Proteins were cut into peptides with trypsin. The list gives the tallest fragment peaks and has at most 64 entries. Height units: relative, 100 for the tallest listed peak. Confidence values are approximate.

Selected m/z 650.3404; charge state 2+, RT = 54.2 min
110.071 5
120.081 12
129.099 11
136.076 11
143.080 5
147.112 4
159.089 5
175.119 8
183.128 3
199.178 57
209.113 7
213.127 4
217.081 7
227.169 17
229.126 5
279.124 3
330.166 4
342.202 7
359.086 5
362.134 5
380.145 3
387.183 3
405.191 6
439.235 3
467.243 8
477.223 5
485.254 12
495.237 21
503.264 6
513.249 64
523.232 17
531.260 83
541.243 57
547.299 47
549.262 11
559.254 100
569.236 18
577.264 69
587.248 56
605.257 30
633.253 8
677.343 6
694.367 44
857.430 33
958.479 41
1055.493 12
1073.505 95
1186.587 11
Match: LLDTYFPQFR
Est. probability: 99%
Monoisotopic mass: 1298.6659 Da
Matched intensity: 38%
Cleavages seen: 7 of 9
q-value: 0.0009
Precursor neutral mass: 1298.666 Da
Specificity: one end was not made by the enzyme
Stretches of unproven order: P7-F9
Annotation:
* 120.081 = imm(F)
* 136.076 = imm(Y)
* 175.119 = y1
* 199.178 = a2
* 330.166 = internal LDT
* 342.202 = b3
* 362.134 = internal DTY-H2O
* 380.145 = internal DTY
* 547.299 = y4
* 677.343 = y5-NH3
* 694.367 = y5
* 857.430 = y6
* 958.479 = y7
* 1055.493 = y8-H2O
* 1073.505 = y8
* 1186.587 = y9